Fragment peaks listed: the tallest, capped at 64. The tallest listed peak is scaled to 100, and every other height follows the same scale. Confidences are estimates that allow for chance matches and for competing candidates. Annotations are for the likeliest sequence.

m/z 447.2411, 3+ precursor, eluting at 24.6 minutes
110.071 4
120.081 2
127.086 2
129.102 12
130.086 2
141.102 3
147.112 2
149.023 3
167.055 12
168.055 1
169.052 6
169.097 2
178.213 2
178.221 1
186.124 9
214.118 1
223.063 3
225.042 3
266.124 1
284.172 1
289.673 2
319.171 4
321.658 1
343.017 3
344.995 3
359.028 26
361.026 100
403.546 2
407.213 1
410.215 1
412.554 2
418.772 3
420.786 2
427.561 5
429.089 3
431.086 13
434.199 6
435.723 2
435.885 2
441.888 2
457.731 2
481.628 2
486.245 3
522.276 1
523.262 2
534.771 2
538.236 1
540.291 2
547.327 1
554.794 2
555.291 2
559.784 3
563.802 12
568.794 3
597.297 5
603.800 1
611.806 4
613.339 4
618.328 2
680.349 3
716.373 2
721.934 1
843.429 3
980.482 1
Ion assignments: 129.102 -> y(1)-H2O, 563.802 -> y(9)++, 186.124 -> a(2), 597.297 -> b(10)++, 613.339 -> y(10)++, 110.071 -> imm(H), 540.291 -> y(4), 555.291 -> y(9)-NH3++, 523.262 -> y(4)-NH3, 130.086 -> y(1)-NH3, 554.794 -> y(9)-H2O++, 147.112 -> y(1), 284.172 -> y(2), 522.276 -> y(4)-H2O, 214.118 -> b(2)
Candidate: NVSRETLQQHK - 0.99
Mods: none; Molecular formula: C55H94N20O19; Bonds covered: 5 of 10; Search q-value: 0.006; Source protein: Endoplasmin (HSP90B1, P14625); Species: Homo sapiens; Residues the ladder does not order: S3-L7

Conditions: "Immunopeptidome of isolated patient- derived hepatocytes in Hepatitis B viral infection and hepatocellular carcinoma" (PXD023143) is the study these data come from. The material is from Homo sapiens. The peptides were not produced by a protease digestion step. Setup: Orbitrap Fusion Lumos, HCD.